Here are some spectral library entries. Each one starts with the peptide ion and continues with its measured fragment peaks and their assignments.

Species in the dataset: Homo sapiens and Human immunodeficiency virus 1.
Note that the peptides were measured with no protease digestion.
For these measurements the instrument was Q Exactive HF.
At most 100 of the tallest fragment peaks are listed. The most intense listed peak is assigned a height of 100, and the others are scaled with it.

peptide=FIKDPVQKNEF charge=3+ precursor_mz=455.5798
129.102 59
131.082 6
136.076 11
156.077 38
158.092 2
159.077 4
166.086 16 y1+
169.133 3
173.128 3
183.149 3
200.139 5
212.103 18
213.446 3
214.119 4
217.133 8
220.634 3
227.114 4
233.165 22 a2+
237.135 2
239.150 6
240.134 6
244.093 3
244.129 5 b4-NH3++
244.140 7
255.145 14
261.160 5 b2+
269.161 3
311.171 18
339.177 3
341.181 3 int KDP
344.195 4
357.213 3 int IKD
369.188 6
371.239 3
372.199 20
373.223 5
380.156 2
412.255 4
424.194 2
440.250 2 int KDPV
448.231 4
449.214 3
451.230 6
457.288 14
466.241 100
467.297 3
472.292 3
482.235 2
483.220 6
485.283 19
486.270 7 b4-H2O+
489.249 11
500.246 2 int QKNE
504.282 16 b4+
537.266 8 y4+
558.303 4
558.329 2
565.309 3
569.303 2
571.332 4
573.338 4 a5+
583.323 2 b5-H2O+
593.304 5
599.326 54
601.335 29 b5+
630.288 3
647.314 10 y5-H2O+
648.297 17 y5-NH3+
653.372 5
654.361 6
657.371 5
665.325 21 y5+
670.399 6
672.407 22 a6+
681.395 3
696.367 3 int PVQKNE
698.394 11
700.400 3 b6+
752.430 5
796.317 5
809.430 40
812.436 5
855.479 4
861.445 9 y7+
866.448 7
883.474 22
900.500 20
937.525 4
939.487 2
967.537 3
976.470 3 y8+
994.544 4
1011.568 7
1104.568 16 y9+
1122.606 10
1210.668 4
1217.651 7 y10+
1227.696 4
1238.663 11
1255.689 16
Confidence: very high, 99%

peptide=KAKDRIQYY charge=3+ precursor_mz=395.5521
84.044 5 immonium Q-NH3
84.081 28 immonium K-NH3
86.096 11 immonium L/I
91.054 4
101.071 3 immonium Q
102.055 3
105.066 2
110.071 4
119.049 6
120.081 2
122.081 1
123.044 3
129.102 13
130.050 4
136.075 100 immonium Y
143.118 3
147.044 3
148.060 12
155.118 2
165.054 32
171.112 2
182.081 38 y1+
183.113 2 b2-NH3+
199.071 3
200.139 1 b2+
207.133 5
216.098 2
217.082 3
223.001 2
235.092 7
242.149 1
245.931 2
263.942 1
301.129 1
316.914 3
316.987 1
334.888 1
345.144 4 y2+
442.240 9
455.260 1
527.329 6
555.324 8
599.363 2 b5+
614.360 4
619.304 3
623.267 1
624.345 5
641.371 2
642.355 7
653.277 2
670.304 2
710.392 3
712.409 5
712.445 3 b6+
729.471 4
776.440 1
778.453 2
779.319 3
781.336 3
795.481 3
804.434 3
806.449 2
821.331 3
823.474 21 b7-NH3+
830.449 3
838.357 14
840.504 23 b7+
847.477 8
858.445 1
875.471 6
892.535 2
913.523 3
941.518 30
958.544 51
969.512 3
973.425 4
975.571 31 a8+
986.539 12 b8-NH3+
991.540 2
1003.566 21 b8+
1065.635 1
1082.666 8
1167.718 4
Confidence: very high, 99%

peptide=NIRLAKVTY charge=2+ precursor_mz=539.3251
84.045 10
84.081 45 immonium K-NH3
86.097 20 immonium L/I
88.039 2
101.071 3
102.055 3
110.072 13
115.087 3
120.081 5
129.102 33
136.076 6 immonium Y
141.102 2
143.118 2
147.077 1
155.118 1
159.092 2
165.113 2
166.087 3
167.118 1
169.097 1
171.113 2
173.103 2
173.129 1
182.081 5 y1+
183.149 2
200.140 3 a2+
201.124 2
223.167 2
225.099 1
226.155 4
235.144 2
263.139 3
265.119 1 y2-H2O+
283.129 10 y2+
311.147 2
369.250 1
442.242 6
560.973 3
561.307 2
568.357 3 b5+
585.385 2
635.351 4
694.399 2
696.453 5 b6+
711.426 2
767.525 4 a7+
777.510 8 b7-H2O+
779.490 2
795.521 9 b7+
797.499 2
868.573 4 a8+
878.558 1 b8-H2O+
883.510 1
894.478 1
896.568 4 b8+
911.507 4
914.578 2
929.517 19
1059.559 1
1059.630 3
1076.585 100
1077.641 17 precursor+
Confidence: very high, 99%

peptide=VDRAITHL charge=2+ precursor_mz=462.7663
72.081 13 immonium V
74.060 1 immonium T
79.021 2
84.044 1
84.081 3
86.096 21 immonium L/I
104.070 5
110.071 75 immonium H
111.055 2
120.081 3
122.081 2
129.102 4
132.101 4 y1+
136.075 8
138.066 1
139.122 3
156.076 6
165.054 1
182.081 3
207.113 2
211.118 2 int TH-CO
223.155 1
239.113 4 int TH
251.150 5 y2-H2O+
269.160 19 y2+
333.177 1
370.207 5 y3+
371.202 1 b3+
374.708 1
442.239 1 b4+
442.276 1 int RAIT
527.329 5 a5+
551.340 2
555.324 11 b5+
579.335 4
597.345 2
612.345 10
612.381 3
628.376 6 a6+
638.361 19 b6-H2O+
647.361 3
656.371 37 b6+
685.286 1
703.386 1
710.431 17 y6+
715.297 7
721.409 14
730.396 2
731.429 3
747.424 17
749.403 8
765.433 79 a7+
775.419 16 b7-H2O+
793.430 43 b7+
811.440 40
862.488 2
878.519 3
880.499 2
888.503 2
906.513 6
924.523 100 precursor+
Confidence: very high, 99%

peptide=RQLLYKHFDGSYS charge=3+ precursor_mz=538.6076
115.087 7
119.050 2
120.081 10 immonium F
129.102 100
132.102 2
136.076 38 immonium Y
141.102 4
143.118 2
147.077 3
155.118 2
159.092 6
169.097 2
173.129 6
183.150 5
195.113 2
200.140 3
201.124 3
208.072 2
223.108 1
225.098 4
226.119 4
226.155 9
231.124 3
239.151 1
240.134 3
251.103 2 y2-H2O+
253.166 1
257.124 4
263.154 2
266.161 1
269.114 3 y2+
276.110 1
285.135 2
285.167 1 b2+
297.156 2
311.146 2
325.224 1
339.240 2
371.240 2
395.240 2
398.252 4 b3+
399.199 2
431.261 2
436.168 1
445.274 1
499.114 2
504.913 1
509.221 3
511.336 4 b4+
521.221 2
533.927 2
534.126 3
534.527 2
560.324 3
578.338 3
609.158 2
612.356 3
613.456 2
674.400 6 b5+
690.992 2
691.429 2
717.411 2
753.426 1
755.387 1
802.494 3 b6+
835.372 1
840.956 2
877.369 1
921.543 5 b7-H2O+
961.571 2
1067.648 3
1076.539 3
1201.648 3 b9+
1317.701 8 a11+
1327.692 16 b11-H2O+
1345.701 28 b11+
1389.885 5
1462.755 5
1480.769 7 a12+
1490.751 4 b12-H2O+
1508.764 9 b12+
1518.870 1
1668.992 4
1680.904 32
Confidence: very high, 99%